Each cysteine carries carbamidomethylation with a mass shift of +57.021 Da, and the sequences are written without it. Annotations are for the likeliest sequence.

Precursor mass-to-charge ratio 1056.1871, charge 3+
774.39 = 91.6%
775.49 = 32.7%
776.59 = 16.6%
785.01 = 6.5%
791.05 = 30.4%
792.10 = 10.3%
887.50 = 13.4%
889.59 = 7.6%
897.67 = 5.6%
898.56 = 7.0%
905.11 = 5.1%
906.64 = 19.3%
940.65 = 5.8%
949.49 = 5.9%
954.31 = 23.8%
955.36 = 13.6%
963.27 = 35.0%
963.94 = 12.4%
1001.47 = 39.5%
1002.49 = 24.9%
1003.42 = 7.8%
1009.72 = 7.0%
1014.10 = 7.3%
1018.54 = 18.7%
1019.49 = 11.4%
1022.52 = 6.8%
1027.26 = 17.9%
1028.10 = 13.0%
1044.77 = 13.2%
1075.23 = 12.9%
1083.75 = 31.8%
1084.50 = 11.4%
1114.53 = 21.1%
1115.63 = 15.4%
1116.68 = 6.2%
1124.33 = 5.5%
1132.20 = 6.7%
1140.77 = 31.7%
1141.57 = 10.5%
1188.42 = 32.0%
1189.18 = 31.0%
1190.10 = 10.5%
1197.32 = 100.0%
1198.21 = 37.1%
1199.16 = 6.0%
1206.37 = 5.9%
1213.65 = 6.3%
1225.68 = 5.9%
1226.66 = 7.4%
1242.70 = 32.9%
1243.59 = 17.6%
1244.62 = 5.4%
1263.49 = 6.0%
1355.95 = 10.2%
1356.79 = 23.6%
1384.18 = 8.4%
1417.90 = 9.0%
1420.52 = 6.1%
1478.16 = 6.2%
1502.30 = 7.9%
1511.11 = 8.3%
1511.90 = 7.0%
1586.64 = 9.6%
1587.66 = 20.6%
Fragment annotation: 774.39 y7, 887.50 y8, 1001.47 y9, 1114.53 y10, 1242.70 y11, 791.05 y14(2+), 905.11 y16(2+), 1022.52 y18(2+), 1384.18 y26(2+), 1586.64 b17, 906.64 b19(2+), 963.27 b20(2+), 1027.26 b21(2+), 1083.75 b22(2+), 1140.77 b23(2+), 1197.32 b24(2+), 1417.90 b28(2+), 1225.68 y11-NH3, 949.49 b11-NH3, 785.01 b17-H2O(2+), 775.49 y7 iso1, 1002.49 y9 iso1, 1115.63 y10 iso1
Candidate peptides: {"AGSNAGGQVSHGTFSNNPQIQINIPSEQSVK": 0.90}
Elemental formula: C133H212N42O48
Theoretical neutral mass: 3165.5439 Da
Explained intensity: 55%
Protein match: Calpain catalytic domain-containing protein (A0A8W8MAY6)
Protein positions: 751-781
Taxon: Magallana gigas
Observed mass: 3165.539 Da
Stretches of unproven order: A1-A5, G6-T13, F14-S15, P18-Q19, P25-Q28, S29-K31

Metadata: The sample was sourced from Magallana gigas. Conditions of this sample: material: gill mitochondria; extract: phosphoprotein-enriched mitochondrial proteins. Digestion: trypsin. Fragment tolerance: 0.5 m/z.